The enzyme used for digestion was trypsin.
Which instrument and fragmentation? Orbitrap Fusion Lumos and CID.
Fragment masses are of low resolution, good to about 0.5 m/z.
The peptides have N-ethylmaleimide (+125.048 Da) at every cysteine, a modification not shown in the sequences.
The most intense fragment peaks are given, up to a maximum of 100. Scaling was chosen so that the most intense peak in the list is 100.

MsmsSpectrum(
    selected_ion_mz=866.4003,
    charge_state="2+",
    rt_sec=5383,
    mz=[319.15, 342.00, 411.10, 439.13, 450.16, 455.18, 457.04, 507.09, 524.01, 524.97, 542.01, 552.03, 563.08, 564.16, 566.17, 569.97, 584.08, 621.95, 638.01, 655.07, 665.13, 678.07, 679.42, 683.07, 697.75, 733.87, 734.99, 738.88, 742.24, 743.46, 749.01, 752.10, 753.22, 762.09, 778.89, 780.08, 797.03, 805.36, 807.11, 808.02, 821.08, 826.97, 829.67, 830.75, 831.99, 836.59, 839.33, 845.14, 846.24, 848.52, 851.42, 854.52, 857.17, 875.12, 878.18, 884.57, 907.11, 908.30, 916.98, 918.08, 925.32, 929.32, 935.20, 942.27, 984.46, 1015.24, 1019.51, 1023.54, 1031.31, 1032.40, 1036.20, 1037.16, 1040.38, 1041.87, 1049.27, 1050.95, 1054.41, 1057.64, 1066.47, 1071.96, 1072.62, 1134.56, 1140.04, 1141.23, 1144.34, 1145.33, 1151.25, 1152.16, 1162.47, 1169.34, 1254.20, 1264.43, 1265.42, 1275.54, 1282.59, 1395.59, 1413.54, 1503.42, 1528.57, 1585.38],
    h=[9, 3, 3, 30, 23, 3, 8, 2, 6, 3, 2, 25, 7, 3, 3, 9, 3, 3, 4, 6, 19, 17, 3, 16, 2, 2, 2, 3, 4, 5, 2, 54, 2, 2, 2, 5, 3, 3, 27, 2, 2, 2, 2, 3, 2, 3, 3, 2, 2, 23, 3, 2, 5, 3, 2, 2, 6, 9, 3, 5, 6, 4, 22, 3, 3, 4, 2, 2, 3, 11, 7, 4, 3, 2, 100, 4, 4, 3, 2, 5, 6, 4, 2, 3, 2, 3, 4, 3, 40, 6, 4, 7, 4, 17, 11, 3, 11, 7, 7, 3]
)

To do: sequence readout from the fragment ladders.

Precursor: m/z 866.4003; charge: 2+; neutral mass: 1730.786 Da.

y series read C-terminus first; origin at water plus a proton (19.018):
y ion 319.15: +300.13 = possibly H + Y, or N + W (order not shown)
y ion 450.16: +131.01 = M
y ion 563.08: +112.92 = L/I
y ion 678.07: +114.99 = D
y ion 807.11: +129.04 = E
y ion 935.20: +128.09 = K/Q
y ion 1049.27: +114.07 = N
y ion 1162.47: +113.20 = L/I
y ion 1275.54: +113.07 = L/I
y ion 1503.42: +227.88 = C(+125.05)
From the final y ion to the full peptide (MH+): 228.37 = a stretch of undetermined residues

b ions read from the N-terminal end; the starting point is a proton (1.007):
b ion 457.04: +456.03 = possibly C(+125.05) + C(+125.05)
b ion 569.97: +112.93 = L/I
b ion 683.07: +113.10 = L/I
b ion 925.32: +242.25 = possibly E + L/I, or K/Q + N (order not shown)
b ion 1054.41: +129.09 = E
b ion 1169.34: +114.93 = D
b ion 1282.59: +113.25 = L/I
b ion 1413.54: +130.95 = M
b ion 1528.57: +115.03 = D
Gap between the last b ion and the whole peptide (MH+, less water): 185.21 = possibly A + N, or G + K/Q (order not shown)

Together the steps give (228.37 Da)CLLN(K/Q)EDLMD(185.21 Da), with each open stretch written as its mass. Read L as L or I.

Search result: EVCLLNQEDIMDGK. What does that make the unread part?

Gap 228.37 -> EV (228.111)
Gap 185.21 -> GK (185.116)
Total: 1730.786 Da calculated, 1730.786 Da from the precursor.

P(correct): 99%
Peak identities: y_3 at 319.15, y_4 at 450.16, y_5 at 563.08, y_6 at 678.07, y_7 at 807.11, y_8 at 935.20, y_9 at 1049.27, y_10 at 1162.47, y_11 at 1275.54, y_12 at 1503.42, y_12^2+ at 752.10, b_3 at 457.04, b_4 at 569.97, b_5 at 683.07, b_7 at 925.32, b_8 at 1054.41, b_9 at 1169.34, b_10 at 1282.59, b_11 at 1413.54, b_12 at 1528.57, y_9-H2O at 1031.31, y_9-NH3 at 1032.40, y_10-H2O at 1144.34, y_10-NH3 at 1145.33, b_3-H2O at 439.13, b_4-H2O at 552.03, b_5-H2O at 665.13, b_6-NH3 at 780.08, b_7-NH3 at 908.30, b_10-H2O at 1264.43, b_11-H2O at 1395.59, y_5 isotope at 564.16, y_7 isotope at 808.02